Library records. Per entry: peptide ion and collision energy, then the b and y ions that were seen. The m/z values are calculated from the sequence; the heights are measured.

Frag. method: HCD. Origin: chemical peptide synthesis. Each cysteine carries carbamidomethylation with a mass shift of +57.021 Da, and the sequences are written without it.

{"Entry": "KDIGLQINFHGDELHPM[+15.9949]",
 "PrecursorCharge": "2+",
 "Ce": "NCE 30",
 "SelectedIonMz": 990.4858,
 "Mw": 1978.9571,
 "peak_mz": [166.053, 263.106, 357.213, 400.165, 414.235, 527.319, 642.292, 655.377, 734.365, 768.461, 790.907, 812.383, 814.340, 859.436, 868.925, 882.504, 907.963, 926.438, 951.399, 1029.573, 1166.632, 1212.510, 1338.680],
 "relInt": [26, 100, 8, 13, 5, 12, 10, 5, 12, 7, 8, 8, 17, 42, 17, 7, 8, 57, 14, 6, 9, 7, 7],
 "ion": ["y1", "y2", "b3", "y3", "b4", "b5", "y5", "b6", "b13^2", "b7", "b14^2", "y14^2", "y7", "b15^2", "y15^2", "b8", "b16^2", "y16^2", "y8", "b9", "b10", "y10", "b12"]}

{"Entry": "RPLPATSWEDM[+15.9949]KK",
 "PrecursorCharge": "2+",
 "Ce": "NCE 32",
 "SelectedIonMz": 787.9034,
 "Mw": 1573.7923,
 "peak_mz": [147.113, 254.161, 275.208, 367.245, 422.243, 535.335, 537.270, 577.285, 636.383, 666.313, 714.851, 723.415, 909.494, 1038.537, 1153.564, 1208.562, 1300.599, 1418.698, 1428.694],
 "relInt": [23, 8, 25, 18, 35, 5, 9, 10, 11, 3, 9, 14, 15, 30, 100, 5, 20, 6, 8],
 "ion": ["y1", "b2", "y2", "b3", "y3", "b5", "y4", "b10^2", "b6", "y5", "b12^2", "b7", "b8", "b9", "b10", "y10", "b11", "y12", "b12"]}

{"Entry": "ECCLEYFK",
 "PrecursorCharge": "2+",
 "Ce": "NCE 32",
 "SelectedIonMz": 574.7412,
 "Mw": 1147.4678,
 "peak_mz": [147.113, 290.081, 294.181, 430.205, 450.111, 457.245, 510.220, 563.195, 586.287, 692.238, 699.371, 859.402, 1019.432],
 "relInt": [57, 16, 77, 12, 5, 100, 17, 4, 82, 2, 61, 95, 6],
 "ion": ["y1", "b2", "y2", "y6^2", "b3", "y3", "y7^2", "b4", "y4", "b5", "y5", "y6", "y7"]}

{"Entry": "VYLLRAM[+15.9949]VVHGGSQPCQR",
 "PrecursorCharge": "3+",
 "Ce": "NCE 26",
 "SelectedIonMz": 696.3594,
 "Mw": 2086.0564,
 "peak_mz": [175.119, 263.139, 432.244, 481.778, 513.730, 560.261, 599.842, 628.353, 688.320, 764.409, 832.373, 889.394, 912.970, 962.549, 994.501, 1026.453, 1061.618],
 "relInt": [14, 11, 12, 15, 100, 31, 53, 20, 9, 31, 30, 89, 33, 34, 17, 42, 59],
 "ion": ["y1", "b2", "b7^2", "b8^2", "y9^2", "y4", "b10^2", "b11^2", "y5", "b14^2", "y7", "y8", "y16^2", "b8", "y17^2", "y9", "b9"]}

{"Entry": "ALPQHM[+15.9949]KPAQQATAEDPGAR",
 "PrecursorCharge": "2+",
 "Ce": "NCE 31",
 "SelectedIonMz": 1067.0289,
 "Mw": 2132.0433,
 "peak_mz": [175.119, 400.230, 515.257, 547.299, 694.334, 715.337, 816.385, 822.429, 862.413, 974.968, 1015.480, 1311.629, 1439.724, 1586.759, 1733.828],
 "relInt": [3, 100, 3, 4, 3, 3, 3, 2, 5, 23, 2, 26, 6, 3, 8],
 "ion": ["y1", "y4", "y5", "b5", "b6", "y7", "y8", "b7", "y16^2", "y18^2", "y10", "y13", "y14", "y15", "b16"]}

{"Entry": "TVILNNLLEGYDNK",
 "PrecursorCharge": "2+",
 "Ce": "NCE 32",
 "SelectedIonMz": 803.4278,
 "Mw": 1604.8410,
 "peak_mz": [147.113, 201.123, 261.156, 314.207, 596.267, 725.310, 838.394, 951.478, 1179.564, 1292.648],
 "relInt": [29, 100, 20, 35, 37, 26, 28, 16, 28, 30],
 "ion": ["y1", "b2", "y2", "b3", "y5", "y6", "y7", "y8", "y10", "y11"]}

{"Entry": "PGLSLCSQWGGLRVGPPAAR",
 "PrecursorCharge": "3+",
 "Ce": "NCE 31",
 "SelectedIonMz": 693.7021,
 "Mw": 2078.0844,
 "peak_mz": [155.081, 175.119, 268.166, 355.198, 412.248, 468.282, 497.301, 511.299, 525.812, 568.320, 618.852, 628.312, 667.389, 682.881, 706.859, 715.344, 726.397, 784.904, 806.412, 843.403, 862.954, 906.470, 963.012, 991.523],
 "relInt": [72, 15, 37, 22, 2, 8, 3, 4, 17, 7, 17, 4, 4, 13, 2, 1, 55, 2, 99, 3, 55, 100, 24, 56],
 "ion": ["b2", "y1", "b3", "b4", "y8^2", "b5", "y10^2", "y5", "y11^2", "y6", "y12^2", "b6", "y7", "y13^2", "b13^2", "b7", "y14^2", "b15^2", "y15^2", "b8", "y16^2", "y17^2", "y18^2", "y19^2"]}

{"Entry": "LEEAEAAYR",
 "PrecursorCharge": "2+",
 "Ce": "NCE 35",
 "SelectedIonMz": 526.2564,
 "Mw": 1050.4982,
 "peak_mz": [175.119, 243.134, 338.182, 372.177, 409.219, 480.257, 609.299, 680.336, 809.379, 938.421],
 "relInt": [55, 49, 10, 10, 20, 40, 37, 51, 100, 29],
 "ion": ["y1", "b2", "y2", "b3", "y3", "y4", "y5", "y6", "y7", "y8"]}

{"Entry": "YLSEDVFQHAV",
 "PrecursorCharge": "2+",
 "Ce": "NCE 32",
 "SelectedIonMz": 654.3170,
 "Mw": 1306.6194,
 "peak_mz": [189.123, 277.155, 326.182, 364.187, 454.241, 601.309, 608.256, 700.378, 815.405, 944.447, 1031.479, 1144.563],
 "relInt": [3, 48, 71, 12, 17, 39, 3, 15, 35, 13, 100, 13],
 "ion": ["y2", "b2", "y3", "b3", "y4", "y5", "b5", "y6", "y7", "y8", "y9", "y10"]}

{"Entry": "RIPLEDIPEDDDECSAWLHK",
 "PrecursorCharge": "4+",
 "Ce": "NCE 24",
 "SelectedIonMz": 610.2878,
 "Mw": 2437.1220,
 "peak_mz": [147.113, 184.126, 270.192, 284.172, 305.190, 362.703, 367.245, 397.256, 419.245, 451.221, 467.771, 480.329, 515.742, 534.556, 572.251, 573.256, 583.335, 609.372, 630.769, 654.372, 688.283, 724.399, 741.404, 752.804, 801.330, 837.483, 857.872, 901.435, 915.386, 1030.477, 1145.504, 1146.516, 1260.531, 1375.558],
 "relInt": [2, 1, 3, 3, 2, 4, 1, 2, 1, 1, 1, 6, 1, 55, 1, 1, 2, 5, 1, 1, 4, 66, 2, 5, 100, 22, 1, 1, 1, 1, 1, 1, 1, 1],
 "ion": ["y1", "b3^2", "b2", "y2", "b5^2", "b6^2", "b3", "y3", "b7^2", "y7^2", "b8^2", "b4", "y8^2", "y13^3", "y14^3", "y9^2", "y4", "b5", "y10^2", "y5", "y11^2", "b6", "y6", "y12^2", "y13^2", "b7", "y14^2", "y7", "y15^2", "y8", "y9", "b19^2", "y10", "y11"]}

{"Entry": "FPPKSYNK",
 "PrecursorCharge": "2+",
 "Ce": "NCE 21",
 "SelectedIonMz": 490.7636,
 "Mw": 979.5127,
 "peak_mz": [147.113, 245.128, 368.703, 417.229, 511.251, 639.346, 720.372, 736.399, 833.452, 834.414],
 "relInt": [2, 42, 18, 60, 2, 2, 2, 100, 6, 8],
 "ion": ["y1", "b2", "y6^2", "y7^2", "y4", "y5", "b6", "y6", "y7", "b7"]}

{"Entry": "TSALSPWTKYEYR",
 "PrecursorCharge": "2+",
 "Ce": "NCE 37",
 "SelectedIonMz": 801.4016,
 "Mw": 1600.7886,
 "peak_mz": [175.119, 189.087, 260.124, 338.182, 373.208, 460.240, 467.225, 523.259, 557.293, 571.785, 615.301, 630.288, 671.843, 707.362, 750.878, 758.383, 859.431, 972.515, 1045.510, 1142.563, 1229.595, 1264.621, 1342.679, 1413.716, 1500.748],
 "relInt": [17, 19, 45, 50, 6, 3, 8, 7, 1, 21, 8, 22, 1, 1, 1, 23, 43, 1, 22, 100, 45, 1, 9, 5, 1],
 "ion": ["y1", "b2", "b3", "y2", "b4", "b5", "y3", "y7^2", "b6", "y8^2", "y9^2", "y4", "y10^2", "y11^2", "y12^2", "y5", "y6", "b9", "y7", "y8", "y9", "b11", "y10", "y11", "y12"]}